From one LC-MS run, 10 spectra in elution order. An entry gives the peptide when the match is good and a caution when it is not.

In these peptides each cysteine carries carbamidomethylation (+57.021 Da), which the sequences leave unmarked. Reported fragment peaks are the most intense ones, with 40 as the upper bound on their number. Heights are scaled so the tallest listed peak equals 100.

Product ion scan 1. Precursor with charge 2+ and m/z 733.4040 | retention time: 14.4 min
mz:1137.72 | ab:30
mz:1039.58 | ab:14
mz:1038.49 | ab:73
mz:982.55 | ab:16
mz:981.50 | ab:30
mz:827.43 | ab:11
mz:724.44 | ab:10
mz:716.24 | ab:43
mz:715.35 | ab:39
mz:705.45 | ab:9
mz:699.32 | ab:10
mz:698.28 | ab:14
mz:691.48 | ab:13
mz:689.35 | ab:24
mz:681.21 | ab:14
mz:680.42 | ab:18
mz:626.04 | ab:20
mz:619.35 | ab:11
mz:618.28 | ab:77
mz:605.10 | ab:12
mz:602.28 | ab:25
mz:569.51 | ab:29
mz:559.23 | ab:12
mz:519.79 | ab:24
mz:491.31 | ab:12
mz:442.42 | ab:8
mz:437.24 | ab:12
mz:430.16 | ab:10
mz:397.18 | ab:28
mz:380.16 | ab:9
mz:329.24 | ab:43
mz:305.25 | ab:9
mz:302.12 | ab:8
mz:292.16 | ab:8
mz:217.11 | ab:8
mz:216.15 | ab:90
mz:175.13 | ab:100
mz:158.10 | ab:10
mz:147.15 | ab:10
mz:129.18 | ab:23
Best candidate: SQIVGPGPKPEASAK, 0.99
Calculated mass: 1464.7936 Da | Backbone bonds with an ion: 8 of 14 | Observed mass: 1464.793 Da | Stretches of unproven order: S1-Q2, P6-G7, P8-K9, P10-A12, S13-A14
Peak labels: 147.15 y1 +K | 305.25 y3 +SA | 602.28 y6 +PEA | 827.43 y8 +PK | 981.50 y10 +PG | 491.31 y10(2+) | 1038.49 y11 +G | 519.79 y11(2+) | 1137.72 y12 +V | 569.51 y12(2+) | 626.04 y13(2+) +I | 216.15 b2 +SQ | 329.24 b3 +I | 129.18 y1-H2O | 724.44 p-H2O(2+) | 982.55 y10 iso1 | 1039.58 y11 iso1

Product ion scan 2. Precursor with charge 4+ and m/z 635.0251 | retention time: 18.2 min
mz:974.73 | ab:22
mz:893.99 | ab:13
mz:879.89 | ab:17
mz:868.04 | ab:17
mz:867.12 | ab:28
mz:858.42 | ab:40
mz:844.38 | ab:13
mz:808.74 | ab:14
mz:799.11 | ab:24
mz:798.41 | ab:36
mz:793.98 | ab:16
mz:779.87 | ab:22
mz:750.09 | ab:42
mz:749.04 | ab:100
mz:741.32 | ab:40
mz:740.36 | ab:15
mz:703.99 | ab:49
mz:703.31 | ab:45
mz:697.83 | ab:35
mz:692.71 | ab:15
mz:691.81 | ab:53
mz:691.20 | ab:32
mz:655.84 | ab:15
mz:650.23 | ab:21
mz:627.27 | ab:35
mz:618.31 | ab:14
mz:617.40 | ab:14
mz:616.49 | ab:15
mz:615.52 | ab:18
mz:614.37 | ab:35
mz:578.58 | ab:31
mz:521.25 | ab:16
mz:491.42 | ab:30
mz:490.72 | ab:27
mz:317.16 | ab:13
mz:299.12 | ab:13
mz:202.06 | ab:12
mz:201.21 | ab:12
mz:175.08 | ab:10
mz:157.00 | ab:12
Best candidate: GGSDLCSQHVN(+0.98)GQTDNFGNCRGR, 0.65 / GGSDLCSQHVNGQ(+0.98)TDNFGNCRGR, 0.10 / GGSDLCSQHVNGQTDN(+0.98)FGNCRGR, 0.10 / GGSDLCSQHVNGQTDNFGN(+0.98)CRGR, 0.10
Observed mass: 2536.071 Da
Peak labels (best match): 175.08 y1 +R | 490.72 y8(2+) | 691.20 y12(2+) | 749.04 y13(2+) +N(+0.98) | 798.41 y14(2+) +V | 867.12 y15(2+) +H | 974.73 y17(2+) +SQ | 650.23 y17(3+) | 703.31 y18(3+) +C | 741.32 y19(3+) +L | 808.74 y21(3+) +SD | 202.06 b3 +GGS | 317.16 b4 +D | 521.25 b10(2+) | 299.12 b4-H2O | 578.58 y15(3+) or b11(2+)

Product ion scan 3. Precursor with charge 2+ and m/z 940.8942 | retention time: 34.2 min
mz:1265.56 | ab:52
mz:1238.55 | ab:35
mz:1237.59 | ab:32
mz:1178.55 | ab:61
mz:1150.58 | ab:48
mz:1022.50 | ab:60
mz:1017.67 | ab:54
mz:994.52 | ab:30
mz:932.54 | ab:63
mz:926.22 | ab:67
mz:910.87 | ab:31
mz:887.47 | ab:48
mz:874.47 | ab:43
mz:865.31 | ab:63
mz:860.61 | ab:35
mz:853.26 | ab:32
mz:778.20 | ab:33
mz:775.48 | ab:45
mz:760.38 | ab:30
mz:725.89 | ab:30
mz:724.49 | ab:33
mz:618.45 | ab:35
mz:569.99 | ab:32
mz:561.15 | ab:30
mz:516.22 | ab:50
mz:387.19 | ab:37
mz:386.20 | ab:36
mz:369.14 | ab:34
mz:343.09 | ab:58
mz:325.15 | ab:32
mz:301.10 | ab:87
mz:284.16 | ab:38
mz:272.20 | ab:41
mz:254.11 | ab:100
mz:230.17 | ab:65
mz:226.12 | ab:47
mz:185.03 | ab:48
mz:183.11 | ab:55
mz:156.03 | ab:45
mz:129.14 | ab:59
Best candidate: ISAAASDS(+27.99)GVESFDEGSSH, 0.40 / ISAAAS(+27.99)DSGVESFDEGSSH, 0.35 / ISAAASDSGVES(+27.99)FDEGSSH, 0.05
Observed mass: 1879.774 Da
Peak labels (best match): 156.03 y1 +H | 387.19 y4 +GSS | 516.22 y5 +E | 778.20 y7 +FD | 865.31 y8 +S | 994.52 y9 +E | 1150.58 y11 +GV | 1265.56 y12 +S(+27.99) | 272.20 b3 +ISA | 343.09 b4 +A | 887.47 b10 | 183.11 b2-H2O | 254.11 b3-H2O | 325.15 b4-H2O

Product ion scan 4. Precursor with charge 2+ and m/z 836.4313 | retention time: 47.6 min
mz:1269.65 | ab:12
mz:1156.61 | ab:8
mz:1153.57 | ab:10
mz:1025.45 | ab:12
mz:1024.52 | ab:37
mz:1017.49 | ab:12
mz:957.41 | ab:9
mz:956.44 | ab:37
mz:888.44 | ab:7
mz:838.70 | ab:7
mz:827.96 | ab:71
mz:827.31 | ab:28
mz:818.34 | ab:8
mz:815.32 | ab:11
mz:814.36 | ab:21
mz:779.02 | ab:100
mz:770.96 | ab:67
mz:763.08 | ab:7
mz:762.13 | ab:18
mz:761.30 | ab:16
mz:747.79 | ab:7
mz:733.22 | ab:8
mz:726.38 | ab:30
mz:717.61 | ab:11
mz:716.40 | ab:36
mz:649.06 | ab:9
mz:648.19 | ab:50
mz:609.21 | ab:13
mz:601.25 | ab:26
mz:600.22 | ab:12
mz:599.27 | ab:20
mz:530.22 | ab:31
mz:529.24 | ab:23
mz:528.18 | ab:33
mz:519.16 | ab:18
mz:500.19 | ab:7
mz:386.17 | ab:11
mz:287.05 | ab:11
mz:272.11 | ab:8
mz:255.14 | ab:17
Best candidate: N(+0.98)GNVLREGDLVTMPR, 0.95
Calculated mass: 1670.8410 Da | Backbone bonds with an ion: 8 of 14 | Observed mass: 1670.848 Da | Stretches of unproven order: G2-N3, L5-R6, G8-D9, L10-T12, P14-R15
Peak labels: 272.11 y2 +PR | 716.40 y6 | 888.44 y8 +GD | 1017.49 y9 +E | 779.02 y14(2+) | 287.05 b3 +N(+0.98)GN | 386.17 b4 +V | 956.44 b9 | 1269.65 b12 +LVT | 255.14 y2-NH3 | 814.36 y7-NH3 | 500.19 y9-H2O(2+) | 1156.61 y10-NH3 | 827.31 p-H2O(2+) | 815.32 y7-NH3 iso1 | 957.41 b9 iso1

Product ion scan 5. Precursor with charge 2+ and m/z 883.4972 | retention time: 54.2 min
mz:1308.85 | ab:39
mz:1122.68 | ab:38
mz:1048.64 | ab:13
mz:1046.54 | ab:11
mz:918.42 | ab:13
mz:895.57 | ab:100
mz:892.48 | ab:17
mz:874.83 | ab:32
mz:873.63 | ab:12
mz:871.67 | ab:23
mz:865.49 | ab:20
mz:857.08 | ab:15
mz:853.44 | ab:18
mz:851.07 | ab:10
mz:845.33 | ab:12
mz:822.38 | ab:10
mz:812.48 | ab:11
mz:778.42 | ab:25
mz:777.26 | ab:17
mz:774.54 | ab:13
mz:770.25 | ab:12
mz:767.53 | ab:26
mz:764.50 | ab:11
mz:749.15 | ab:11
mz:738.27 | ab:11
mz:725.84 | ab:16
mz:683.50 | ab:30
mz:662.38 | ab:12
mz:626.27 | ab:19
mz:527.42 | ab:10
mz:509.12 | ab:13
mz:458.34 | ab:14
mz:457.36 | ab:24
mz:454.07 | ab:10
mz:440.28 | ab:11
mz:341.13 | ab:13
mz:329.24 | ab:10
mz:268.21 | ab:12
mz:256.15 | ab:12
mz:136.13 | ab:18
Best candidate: PSTATSVNIPDLLPGRK, 0.90
Calculated mass: 1764.9734 Da | Backbone bonds with an ion: 5 of 16 | Observed mass: 1764.980 Da | Stretches of unproven order: P1-T5, S6-V7, N8-I9, P10-D11, P14-K17
Peak labels: 457.36 y4 | 683.50 y6 +LL | 895.57 y8 +PD | 1122.68 y10 +NI | 1308.85 y12 +SV | 268.21 b3-H2O | 527.42 b6-H2O | 626.27 b7-H2O | 853.44 b9-H2O | 329.24 a4 | 440.28 b5-H2O or y4-NH3 | 874.83 p-H2O(2+)

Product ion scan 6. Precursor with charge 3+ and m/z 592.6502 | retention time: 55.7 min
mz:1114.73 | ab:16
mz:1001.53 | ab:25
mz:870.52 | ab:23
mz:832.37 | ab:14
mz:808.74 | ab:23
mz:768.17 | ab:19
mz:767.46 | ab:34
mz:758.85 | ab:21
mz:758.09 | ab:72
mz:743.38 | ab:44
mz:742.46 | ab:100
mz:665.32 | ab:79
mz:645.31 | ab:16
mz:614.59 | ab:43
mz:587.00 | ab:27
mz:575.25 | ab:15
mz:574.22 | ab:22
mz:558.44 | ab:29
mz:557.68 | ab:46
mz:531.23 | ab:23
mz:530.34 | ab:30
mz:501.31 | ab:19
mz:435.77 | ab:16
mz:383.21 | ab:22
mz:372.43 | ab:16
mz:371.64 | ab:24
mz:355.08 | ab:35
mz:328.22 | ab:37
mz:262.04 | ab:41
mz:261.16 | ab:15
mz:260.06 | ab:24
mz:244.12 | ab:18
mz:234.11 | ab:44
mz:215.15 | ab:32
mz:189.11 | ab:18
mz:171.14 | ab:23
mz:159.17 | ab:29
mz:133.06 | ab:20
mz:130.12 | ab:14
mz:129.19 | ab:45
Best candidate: CTWTILMKPDQKVR, 0.99
Calculated mass: 1774.9222 Da | Backbone bonds with an ion: 10 of 13 | Observed mass: 1774.929 Da | Stretches of unproven order: Q11-R14
Peak labels: 530.34 y4 | 645.31 y5 +D | 742.46 y6 +P | 371.64 y6(2+) | 870.52 y7 +K | 435.77 y7(2+) | 1001.53 y8 +M | 501.31 y8(2+) | 1114.73 y9 +L | 557.68 y9(2+) | 614.59 y10(2+) +I | 665.32 y11(2+) +T | 758.09 y12(2+) +W | 808.74 y13(2+) +T | 262.04 b2 +CT | 244.12 b2-H2O | 133.06 a1 | 234.11 a2 | 587.00 p-H2O(3+) | 159.17 imm W | 743.38 y6 iso1

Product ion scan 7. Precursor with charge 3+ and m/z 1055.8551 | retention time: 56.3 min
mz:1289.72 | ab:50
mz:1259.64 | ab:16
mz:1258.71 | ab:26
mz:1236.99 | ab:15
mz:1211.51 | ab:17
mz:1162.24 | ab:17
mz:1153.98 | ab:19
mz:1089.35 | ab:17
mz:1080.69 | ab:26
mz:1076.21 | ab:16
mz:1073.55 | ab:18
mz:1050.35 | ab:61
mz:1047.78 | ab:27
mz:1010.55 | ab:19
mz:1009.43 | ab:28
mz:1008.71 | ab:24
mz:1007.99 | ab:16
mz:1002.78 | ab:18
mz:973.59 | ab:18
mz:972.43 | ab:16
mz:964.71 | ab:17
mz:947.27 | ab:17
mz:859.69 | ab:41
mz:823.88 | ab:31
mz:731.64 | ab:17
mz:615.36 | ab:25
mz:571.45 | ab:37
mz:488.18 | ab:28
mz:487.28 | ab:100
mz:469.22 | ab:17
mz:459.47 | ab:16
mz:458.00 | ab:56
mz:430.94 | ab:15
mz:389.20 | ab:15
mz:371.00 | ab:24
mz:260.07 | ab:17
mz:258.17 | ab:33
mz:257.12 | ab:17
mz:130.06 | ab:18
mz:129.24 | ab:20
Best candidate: (+27.99)-DTSGSISNTDRQKNLCTWTILMKPDQK, 0.35
Observed mass: 3164.543 Da
Peak labels: 487.28 y4 | 615.36 y5 +K | 859.69 y7 +LM | 972.43 y8 +I | 1073.55 y9 +T | 1002.78 y16(2+) | 1080.69 y17(2+) +R | 389.20 b4 | 823.88 b15(2+) | 1153.98 b20(2+) | 964.71 b25(3+) | 257.12 y2-H2O | 258.17 y2-NH3 | 469.22 y4-H2O | 371.00 b4-H2O | 129.24 y1-H2O or y2-H2O(2+) | 488.18 y4 iso1

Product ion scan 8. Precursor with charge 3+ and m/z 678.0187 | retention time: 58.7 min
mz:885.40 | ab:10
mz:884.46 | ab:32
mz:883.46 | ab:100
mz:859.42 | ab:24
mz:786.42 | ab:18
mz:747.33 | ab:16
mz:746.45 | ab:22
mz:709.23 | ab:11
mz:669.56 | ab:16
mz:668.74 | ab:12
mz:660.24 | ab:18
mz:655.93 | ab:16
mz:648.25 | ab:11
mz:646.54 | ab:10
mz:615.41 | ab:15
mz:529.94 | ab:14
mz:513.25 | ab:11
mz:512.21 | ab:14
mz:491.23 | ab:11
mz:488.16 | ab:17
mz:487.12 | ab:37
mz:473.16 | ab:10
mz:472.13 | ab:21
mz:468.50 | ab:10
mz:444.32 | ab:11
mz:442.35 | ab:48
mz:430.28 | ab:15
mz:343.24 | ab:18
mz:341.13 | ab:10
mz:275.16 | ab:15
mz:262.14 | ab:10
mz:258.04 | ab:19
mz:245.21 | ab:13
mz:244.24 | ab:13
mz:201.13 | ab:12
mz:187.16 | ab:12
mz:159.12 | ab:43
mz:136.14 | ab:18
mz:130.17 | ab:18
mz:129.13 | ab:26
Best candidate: (+27.99)-QKNLCTWTILMKPDQK, 0.40
Observed mass: 2031.034 Da
Peak labels: 275.16 y2 +QK | 244.24 y4(2+) +PD | 615.41 y5 +K | 746.45 y6 +M | 859.42 y7 +L | 430.28 y7(2+) | 512.21 b4 | 709.23 b11(2+) | 258.04 y2-NH3 | 129.13 a1 or y1-H2O | 487.12 y4 or y8(2+) | 159.12 imm W

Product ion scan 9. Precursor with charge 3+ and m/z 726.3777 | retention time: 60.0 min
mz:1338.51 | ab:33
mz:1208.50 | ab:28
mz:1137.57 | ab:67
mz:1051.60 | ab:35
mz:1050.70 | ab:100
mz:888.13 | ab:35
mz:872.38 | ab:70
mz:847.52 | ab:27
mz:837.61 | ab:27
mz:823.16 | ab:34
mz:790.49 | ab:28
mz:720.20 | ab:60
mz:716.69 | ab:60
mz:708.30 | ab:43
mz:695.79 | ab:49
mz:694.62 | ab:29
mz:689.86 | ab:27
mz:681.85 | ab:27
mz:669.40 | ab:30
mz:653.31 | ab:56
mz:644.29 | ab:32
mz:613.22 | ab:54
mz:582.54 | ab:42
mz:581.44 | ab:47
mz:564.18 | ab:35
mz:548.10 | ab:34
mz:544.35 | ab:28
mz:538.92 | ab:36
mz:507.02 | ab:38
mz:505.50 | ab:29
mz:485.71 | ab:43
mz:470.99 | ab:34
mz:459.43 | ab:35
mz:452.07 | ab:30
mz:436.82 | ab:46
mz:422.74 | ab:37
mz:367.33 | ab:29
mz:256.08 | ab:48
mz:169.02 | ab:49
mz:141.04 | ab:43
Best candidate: (+27.99)-YKRDSGHPASPYEIIFLR, 0.20 / YKRDS(+27.99)GHPASPYEIIFLR, 0.05
Observed mass: 2176.111 Da
Peak labels (best match): 548.10 y4 | 790.49 y6 +EI | 1050.70 y8 +PY | 1137.57 y9 +S | 1208.50 y10 +A | 653.31 y11(2+) +P | 872.38 b7 | 436.82 b7(2+) | 564.18 b10(2+) +PAS | 613.22 b11(2+) +P | 694.62 b12(2+) +Y | 544.35 b14(3+) +EI | 1051.60 y8 iso1

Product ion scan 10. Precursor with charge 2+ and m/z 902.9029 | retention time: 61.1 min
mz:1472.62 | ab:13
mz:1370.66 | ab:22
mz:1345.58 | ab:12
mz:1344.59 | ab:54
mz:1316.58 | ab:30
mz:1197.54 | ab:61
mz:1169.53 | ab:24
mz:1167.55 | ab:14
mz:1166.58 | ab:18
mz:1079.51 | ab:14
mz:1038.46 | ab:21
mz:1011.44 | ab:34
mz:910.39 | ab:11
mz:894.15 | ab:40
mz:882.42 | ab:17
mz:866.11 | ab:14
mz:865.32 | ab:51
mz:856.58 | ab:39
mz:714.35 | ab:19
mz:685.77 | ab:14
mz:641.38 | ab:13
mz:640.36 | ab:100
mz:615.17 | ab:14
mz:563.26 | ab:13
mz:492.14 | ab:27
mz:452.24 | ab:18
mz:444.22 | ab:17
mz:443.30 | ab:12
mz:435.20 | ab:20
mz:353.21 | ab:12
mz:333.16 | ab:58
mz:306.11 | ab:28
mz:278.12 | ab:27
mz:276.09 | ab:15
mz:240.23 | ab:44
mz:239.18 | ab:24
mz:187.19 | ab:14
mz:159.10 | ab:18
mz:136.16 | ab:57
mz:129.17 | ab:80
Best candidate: (+27.99)-NYEGAYREWFQKEG, 0.90
Calculated mass: 1803.7853 Da | Backbone bonds with an ion: 10 of 13 | Observed mass: 1803.791 Da | Stretches of unproven order: N1-Y2, K12-G14
Peak labels: 333.16 y3 +KEG | 1079.51 y8 | 1370.66 y11 +GAY | 685.77 y11(2+) | 306.11 b2 +(+27.99)-NY | 435.20 b3 +E | 492.14 b4 +G | 563.26 b5 +A | 882.42 b7 +YR | 1011.44 b8 +E | 1197.54 b9 +W | 1344.59 b10 +F | 1472.62 b11 +Q | 443.30 y4-H2O | 444.22 y4-NH3 | 278.12 a2 | 1169.53 a9 | 1316.58 a10 | 865.32 b7-NH3 or b13(2+) | 894.15 p-H2O(2+) | 136.16 imm Y | 159.10 imm W | 1345.58 b10 iso1

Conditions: The sample was taken from Sus scrofa domesticus. Extracellular vesicles isolated by differential ultracentrifugation and 0.22 µm filtration; lysed in 8 M urea, trypsin digested; nano-LC C18 75 min gradient on UltiMate 3000 coupled to Orbitrap Fusion Lumos, positive mode, data-dependent acquisition. Sample details: strain: Duroc; material: seminal plasma extracellular vesicles; method: nano-LC C18, Orbitrap Fusion Lumos, positive mode, data-dependent acquisition. Proteins were subjected to digestion with trypsin. These are HCD spectra. MS2 resolution: low (0.5 m/z tolerance).